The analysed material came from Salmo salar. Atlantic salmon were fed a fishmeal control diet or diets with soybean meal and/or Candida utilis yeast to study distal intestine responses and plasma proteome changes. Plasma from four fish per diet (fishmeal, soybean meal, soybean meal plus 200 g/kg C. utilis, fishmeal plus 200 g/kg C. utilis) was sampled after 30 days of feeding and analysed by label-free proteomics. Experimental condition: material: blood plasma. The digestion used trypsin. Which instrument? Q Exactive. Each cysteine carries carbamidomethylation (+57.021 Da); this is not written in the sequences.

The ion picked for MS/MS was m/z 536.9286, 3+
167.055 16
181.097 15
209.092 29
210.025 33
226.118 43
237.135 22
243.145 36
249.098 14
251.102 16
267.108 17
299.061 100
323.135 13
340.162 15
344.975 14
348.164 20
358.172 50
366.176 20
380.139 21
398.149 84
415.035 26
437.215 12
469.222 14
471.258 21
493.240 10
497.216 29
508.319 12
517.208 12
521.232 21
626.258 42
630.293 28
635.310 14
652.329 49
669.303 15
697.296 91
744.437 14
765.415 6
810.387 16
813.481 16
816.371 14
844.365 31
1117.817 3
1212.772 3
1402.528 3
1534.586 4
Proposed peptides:
  MEHVEAFINKDYL (almost certain, 99%)
Mods: none
Chemical formula: C73H109N17O22S
Monoisotopic mass: 1607.7654 Da
Precursor mass error: -0.9 ppm
Share of listed intensity explained: 50%
Bond coverage: 6 of 12
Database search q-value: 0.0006
Species: Salmo salar
Observed mass: 1607.764 Da
Cleavage: one end was not made by the enzyme
Fragment assignments: 697.296 b6; 398.149 b3; 358.172 internal NKD; 652.329 y5; 626.258 b5; 844.365 b7; 497.216 b4; 521.232 internal NKDY; 471.258 internal INKD; 380.139 b3-H2O; 366.176 internal EHV; 348.164 internal EHV-H2O; 669.303 a6; 469.222 a4; 816.371 a7; 437.215 internal HVEA; 765.415 y6